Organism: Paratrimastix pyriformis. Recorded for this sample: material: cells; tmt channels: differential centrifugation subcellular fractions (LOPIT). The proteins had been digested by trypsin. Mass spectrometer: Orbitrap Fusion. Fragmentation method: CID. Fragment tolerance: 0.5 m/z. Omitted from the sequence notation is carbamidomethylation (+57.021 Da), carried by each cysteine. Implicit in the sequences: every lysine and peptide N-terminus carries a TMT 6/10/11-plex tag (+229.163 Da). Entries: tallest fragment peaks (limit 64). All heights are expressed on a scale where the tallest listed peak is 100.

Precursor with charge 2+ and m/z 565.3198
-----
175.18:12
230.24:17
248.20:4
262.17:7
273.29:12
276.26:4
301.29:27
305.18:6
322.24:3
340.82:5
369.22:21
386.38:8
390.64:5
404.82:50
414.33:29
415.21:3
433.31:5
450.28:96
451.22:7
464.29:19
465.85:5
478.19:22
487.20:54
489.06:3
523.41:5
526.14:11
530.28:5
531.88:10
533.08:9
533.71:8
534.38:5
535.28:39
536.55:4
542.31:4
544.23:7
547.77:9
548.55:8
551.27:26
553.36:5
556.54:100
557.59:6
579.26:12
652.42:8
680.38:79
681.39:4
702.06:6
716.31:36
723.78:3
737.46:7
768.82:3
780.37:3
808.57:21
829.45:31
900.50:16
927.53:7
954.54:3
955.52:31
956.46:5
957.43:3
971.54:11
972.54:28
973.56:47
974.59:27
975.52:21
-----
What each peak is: 175.18 [y1 +R] | 322.24 [y2 +F] | 450.28 [y4 +GA] | 579.26 [y5 +E] | 716.31 [y6 +H] | 829.45 [y7 +L] | 301.29 [b1 +A] | 414.33 [b2 +L] | 551.27 [b3 +H] | 680.38 [b4 +E] | 737.46 [b5 +G] | 369.22 [b5++] | 808.57 [b6 +A] | 404.82 [b6++] | 955.52 [b7 +F] | 305.18 [y2-NH3] | 433.31 [y4-NH3] | 534.38 [b3-NH3] | 273.29 [a1] | 386.38 [a2] | 523.41 [a3] | 652.42 [a4] | 927.53 [a7] | 556.54 [prec-H2O++] | 451.22 [y4 iso1] | 681.39 [b4 iso1] | 956.46 [b7 iso1]
Peptide call: ALHEGAFR
ID confidence: confident
Monoisotopic mass: 1128.6243 Da; Explained intensity: 60%; Bond coverage: 7 of 7; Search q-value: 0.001; Protein's organism: Paratrimastix pyriformis; Order not fixed by the main ion series: none